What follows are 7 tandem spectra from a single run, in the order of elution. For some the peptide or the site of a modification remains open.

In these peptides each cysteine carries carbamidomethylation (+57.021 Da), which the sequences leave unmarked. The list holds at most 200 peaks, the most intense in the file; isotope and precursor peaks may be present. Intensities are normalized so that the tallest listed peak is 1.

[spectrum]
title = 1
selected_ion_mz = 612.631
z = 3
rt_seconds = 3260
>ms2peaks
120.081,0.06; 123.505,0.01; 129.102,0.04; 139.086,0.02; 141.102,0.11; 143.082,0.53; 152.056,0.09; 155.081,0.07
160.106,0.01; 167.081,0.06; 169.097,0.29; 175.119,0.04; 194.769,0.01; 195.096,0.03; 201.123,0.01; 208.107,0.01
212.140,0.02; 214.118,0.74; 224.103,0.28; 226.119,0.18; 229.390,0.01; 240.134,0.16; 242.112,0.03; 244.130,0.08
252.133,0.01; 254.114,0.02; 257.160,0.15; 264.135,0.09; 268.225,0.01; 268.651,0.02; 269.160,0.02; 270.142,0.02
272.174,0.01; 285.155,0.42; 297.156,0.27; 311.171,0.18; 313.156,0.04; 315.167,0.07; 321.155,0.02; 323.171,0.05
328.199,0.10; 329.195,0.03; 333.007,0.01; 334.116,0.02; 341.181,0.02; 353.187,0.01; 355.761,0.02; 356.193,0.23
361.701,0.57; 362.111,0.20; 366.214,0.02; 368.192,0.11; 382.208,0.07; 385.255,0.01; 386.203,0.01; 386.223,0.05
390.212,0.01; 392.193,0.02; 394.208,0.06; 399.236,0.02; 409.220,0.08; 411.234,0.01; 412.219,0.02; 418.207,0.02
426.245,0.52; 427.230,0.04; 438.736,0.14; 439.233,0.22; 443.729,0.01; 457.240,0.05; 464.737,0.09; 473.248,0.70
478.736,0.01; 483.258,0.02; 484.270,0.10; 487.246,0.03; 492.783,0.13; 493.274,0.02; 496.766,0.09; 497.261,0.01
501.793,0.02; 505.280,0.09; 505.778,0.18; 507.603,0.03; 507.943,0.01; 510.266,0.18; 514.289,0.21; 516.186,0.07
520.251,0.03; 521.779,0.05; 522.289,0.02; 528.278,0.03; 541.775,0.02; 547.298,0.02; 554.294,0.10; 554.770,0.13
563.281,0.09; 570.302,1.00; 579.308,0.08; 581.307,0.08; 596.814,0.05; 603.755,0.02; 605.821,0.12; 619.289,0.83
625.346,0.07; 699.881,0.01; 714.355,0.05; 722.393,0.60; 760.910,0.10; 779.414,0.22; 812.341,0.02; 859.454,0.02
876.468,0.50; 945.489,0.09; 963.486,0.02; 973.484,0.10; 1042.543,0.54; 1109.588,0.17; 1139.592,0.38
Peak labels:
ion	m/z
y(12)-H3PO4++	570.302
y(12)++	619.289
b(3)+	214.118
y(10)-H3PO4++	473.248
y(7)+	722.393
y(7)++	361.701
y(11)-H3PO4+	1042.543
b(2)+	143.082
y(4)+	426.245
y(9)+	876.468
b(4)+	285.155
y(12)-H3PO4+	1139.592
internal-AP	169.097
internal-PAQ	297.156
b(5)+	356.193
y(8)+	779.414
internal-PPS[Phospho]	362.111
b(7)-H2O+	510.266
internal-QP	226.119
a(4)+	257.160
y(9)++	438.736
y(13)-H3PO4++	605.821
internal-AP-CO	141.102
a(5)+	328.199
y(10)-H3PO4+	945.489
internal-AAT	244.130
b(6)-H2O+	409.220
b(8)-H2O+	581.307
y(6)+	625.346
internal-PG	155.081
internal-AAAT	315.167
internal-PPS[Phospho]PG	516.186
internal-PAQP	394.208
internal-PGPA	323.171
y(11)-H3PO4++	521.779
y(1)+	175.119
b(6)+	427.230
y(3)+	329.195
b(7)+	528.278
internal-ATAP	341.181
a(6)+	399.236
internal-TAP	270.142
internal-PGP	252.133
y(8)++	390.212
y(7)-NH3++	353.187
y(2)+	272.174
Ranked matches: {"AAAAAATAPPS[Phospho]PGPAQPGPR": 0.99}

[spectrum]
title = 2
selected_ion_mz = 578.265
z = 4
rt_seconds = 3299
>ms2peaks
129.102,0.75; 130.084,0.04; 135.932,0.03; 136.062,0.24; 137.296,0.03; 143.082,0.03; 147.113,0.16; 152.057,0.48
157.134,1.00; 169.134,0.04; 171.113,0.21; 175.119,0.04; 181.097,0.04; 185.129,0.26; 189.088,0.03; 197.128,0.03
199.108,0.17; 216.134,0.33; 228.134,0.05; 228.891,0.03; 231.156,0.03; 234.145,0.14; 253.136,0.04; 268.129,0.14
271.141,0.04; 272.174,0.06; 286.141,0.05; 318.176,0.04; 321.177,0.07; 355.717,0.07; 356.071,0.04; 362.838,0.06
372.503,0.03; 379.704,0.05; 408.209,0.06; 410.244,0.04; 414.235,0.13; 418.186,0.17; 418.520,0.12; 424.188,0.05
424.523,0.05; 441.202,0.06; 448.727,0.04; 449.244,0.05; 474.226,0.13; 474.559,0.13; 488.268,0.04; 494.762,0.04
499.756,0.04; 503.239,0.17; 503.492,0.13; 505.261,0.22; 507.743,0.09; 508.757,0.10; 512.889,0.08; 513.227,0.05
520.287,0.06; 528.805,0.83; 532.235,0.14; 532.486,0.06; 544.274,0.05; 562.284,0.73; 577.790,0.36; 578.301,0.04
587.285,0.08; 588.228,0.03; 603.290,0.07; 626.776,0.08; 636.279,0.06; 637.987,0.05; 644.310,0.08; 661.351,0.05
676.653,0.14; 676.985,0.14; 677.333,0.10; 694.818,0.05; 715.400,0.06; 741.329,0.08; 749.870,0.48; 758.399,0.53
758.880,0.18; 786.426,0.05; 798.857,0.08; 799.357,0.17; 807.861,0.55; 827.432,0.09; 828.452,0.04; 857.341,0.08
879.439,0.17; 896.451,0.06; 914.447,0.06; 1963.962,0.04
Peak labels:
ion	m/z
a(2)+	157.134
y(1)-H2O+	129.102
y(6)+	562.284
y(16)-H3PO4++	807.861
y(8)+	758.399
y(2)-H2O+	216.134
b(2)+	185.129
y(5)+	505.261
y(1)+	147.113
internal-PTS-H2O	268.129
y(2)+	234.145
y(20)++++	532.235
internal-PTSK	414.235
y(9)-H3PO4+	827.432
y(3)+	321.177
y(20)++++ iso1	532.486
y(4)+	408.209
y(8)++	379.704
y(6)-H2O+	544.274
internal-PTS	286.141
y(14)-H3PO4++	694.818
y(7)+	661.351
y(5)++	253.136
Ranked matches: {"ALPTSKPEGS[Phospho]LHSS[Phospho]PVGPSSSK": 0.80, "ALPTSKPEGS[Phospho]LHS[Phospho]SPVGPSSSK": 0.10, "ALPTSKPEGSLHS[Phospho]S[Phospho]PVGPSSSK": 0.05}
The doubt is over which residue is modified.

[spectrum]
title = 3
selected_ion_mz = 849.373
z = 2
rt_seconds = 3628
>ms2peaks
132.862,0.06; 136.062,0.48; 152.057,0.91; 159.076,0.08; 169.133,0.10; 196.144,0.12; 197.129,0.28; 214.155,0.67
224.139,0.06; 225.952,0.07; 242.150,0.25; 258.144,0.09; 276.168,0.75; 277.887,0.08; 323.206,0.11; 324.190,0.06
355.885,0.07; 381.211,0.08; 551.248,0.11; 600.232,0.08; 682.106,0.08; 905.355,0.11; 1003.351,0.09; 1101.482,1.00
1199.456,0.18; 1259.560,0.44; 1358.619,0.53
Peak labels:
ion	m/z
y(10)-H3PO4+	1101.482
y(2)+	276.168
a(2)+	214.155
y(13)-H3PO4+	1358.619
y(12)-H3PO4+	1259.560
internal-PV	197.129
b(2)+	242.150
y(10)+	1199.456
b(3)-H2O+	323.206
y(10)-H3PO4++	551.248
y(8)-H3PO4+	905.355
internal-PV-CO	169.133
y(8)+	1003.351
internal-VGT	258.144
y(10)++	600.232
b(4)-NH3+	381.211
internal-GT	159.076
b(2)-H2O+	224.139
b(3)-NH3+	324.190
Ranked matches: {"QIVGTPVNSEDS[Phospho]DTR": 0.65, "QIVGTPVNS[Phospho]EDSDTR": 0.25}
The doubt is over which residue is modified.

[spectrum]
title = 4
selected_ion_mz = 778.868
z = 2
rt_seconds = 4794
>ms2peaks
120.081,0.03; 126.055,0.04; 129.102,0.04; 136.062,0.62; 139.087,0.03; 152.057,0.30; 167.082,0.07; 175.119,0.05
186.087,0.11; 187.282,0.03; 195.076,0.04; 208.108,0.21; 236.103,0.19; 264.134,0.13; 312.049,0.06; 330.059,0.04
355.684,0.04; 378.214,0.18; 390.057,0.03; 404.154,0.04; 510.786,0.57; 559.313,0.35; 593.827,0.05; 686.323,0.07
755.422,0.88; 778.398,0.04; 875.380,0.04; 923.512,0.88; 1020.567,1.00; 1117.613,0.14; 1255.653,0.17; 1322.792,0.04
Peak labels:
ion	m/z
y(9)+	1020.567
y(8)+	923.512
y(6)+	755.422
y(9)++	510.786
y(10)++	559.313
y(10)+	1117.613
b(2)+	186.087
y(12)++	686.323
y(1)+	175.119
y(11)-H3PO4++	593.827
Ranked matches: {"GQSS[Phospho]PPPAPPICLR": 0.95, "GQS[Phospho]SPPPAPPICLR": 0.05}
The doubt is over which residue is modified.

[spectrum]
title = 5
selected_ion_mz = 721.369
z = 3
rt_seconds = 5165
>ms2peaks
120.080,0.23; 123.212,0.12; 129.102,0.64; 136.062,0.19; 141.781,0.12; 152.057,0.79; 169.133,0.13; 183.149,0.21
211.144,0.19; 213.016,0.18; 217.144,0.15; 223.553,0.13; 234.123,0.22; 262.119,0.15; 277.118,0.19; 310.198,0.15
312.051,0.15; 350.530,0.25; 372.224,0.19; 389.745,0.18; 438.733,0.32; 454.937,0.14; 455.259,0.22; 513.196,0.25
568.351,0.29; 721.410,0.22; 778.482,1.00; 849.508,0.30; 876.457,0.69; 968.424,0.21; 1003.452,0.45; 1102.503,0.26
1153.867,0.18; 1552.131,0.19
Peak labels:
ion	m/z
y(7)-H3PO4+	778.482
y(7)+	876.457
y(1)-H2O+	129.102
b(9)+	1003.452
y(7)++	438.733
y(8)-H3PO4+	849.508
y(5)-H3PO4+	568.351
b(10)+	1102.503
internal-PQDGD	513.196
Imm-F	120.080
y(4)-H3PO4+	455.259
a(2)+	234.123
internal-PL-CO	183.149
y(3)+	372.224
y(4)++	277.118
internal-PL	211.144
y(7)-H3PO4++	389.745
b(2)+	262.119
Ranked matches: {"NFTKPQDGDVIAPLIT[Phospho]PQK": 0.90}

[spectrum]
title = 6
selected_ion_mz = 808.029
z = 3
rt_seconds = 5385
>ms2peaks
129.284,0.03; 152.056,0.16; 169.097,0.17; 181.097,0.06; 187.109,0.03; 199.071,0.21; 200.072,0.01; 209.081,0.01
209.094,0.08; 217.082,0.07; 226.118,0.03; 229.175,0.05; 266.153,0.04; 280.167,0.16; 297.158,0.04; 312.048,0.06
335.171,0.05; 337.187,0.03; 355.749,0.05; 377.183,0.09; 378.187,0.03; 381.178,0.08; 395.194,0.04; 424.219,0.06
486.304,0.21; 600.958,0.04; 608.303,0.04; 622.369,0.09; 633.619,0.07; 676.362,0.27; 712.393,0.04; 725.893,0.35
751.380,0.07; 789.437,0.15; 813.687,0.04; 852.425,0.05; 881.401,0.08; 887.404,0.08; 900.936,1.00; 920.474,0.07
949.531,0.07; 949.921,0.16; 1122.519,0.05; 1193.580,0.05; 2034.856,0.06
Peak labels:
ion	m/z
y(17)-H3PO4++	900.936
internal-SE-H2O	199.071
y(4)+	486.304
internal-PA	169.097
y(17)++	949.921
a(3)+	280.167
y(7)-H3PO4+	789.437
b(4)-H2O+	377.183
y(7)+	887.404
b(2)+	209.094
internal-PPAD	381.178
internal-SE	217.082
y(8)-H3PO4+	920.474
a(2)+	181.097
y(11)-H3PO4+	1193.580
y(16)-H3PO4++	852.425
y(10)-H3PO4+	1122.519
b(4)+	395.194
internal-PPADQV	608.303
internal-PPA	266.153
b(4)-H2O+ iso1	378.187
internal-VS	187.109
Ranked matches: {"[Gln->pyro-Glu]-QPVSEPPADQVASDMPHS[Phospho]PTLR": 0.90}

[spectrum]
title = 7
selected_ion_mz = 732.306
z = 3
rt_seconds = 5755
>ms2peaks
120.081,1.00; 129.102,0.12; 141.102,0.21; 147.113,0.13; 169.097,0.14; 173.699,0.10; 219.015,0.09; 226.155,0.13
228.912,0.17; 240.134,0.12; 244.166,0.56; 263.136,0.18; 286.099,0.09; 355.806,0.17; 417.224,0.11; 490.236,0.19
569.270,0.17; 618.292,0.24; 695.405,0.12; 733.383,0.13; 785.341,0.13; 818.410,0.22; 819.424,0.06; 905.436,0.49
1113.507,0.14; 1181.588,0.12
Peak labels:
ion	m/z
Imm-F	120.081
y(2)+	244.166
y(8)+	905.436
y(5)+	618.292
y(7)+	818.410
y(4)+	490.236
b(6)-H3PO4+	569.270
b(2)-H3PO4+	169.097
b(8)-H3PO4+	785.341
y(2)-H2O+	226.155
y(1)+	147.113
b(3)-H3PO4+	240.134
y(1)-H2O+	129.102
Ranked matches: {"S[Phospho]VASNQSEMEFSSLQDMPK": 0.95}

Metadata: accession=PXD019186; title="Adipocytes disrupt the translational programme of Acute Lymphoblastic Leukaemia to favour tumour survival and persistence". The sample was sourced from Homo sapiens. Sample details: strain: Nalm-6; material: leukaemia cells isolated from co-culture; health: acute lymphoblastic leukaemia; medium: RPMI 1640 with 10% FBS; extract: phosphopeptides (TiO2 enrichment). Digestion enzyme: trypsin. Run on Q Exactive.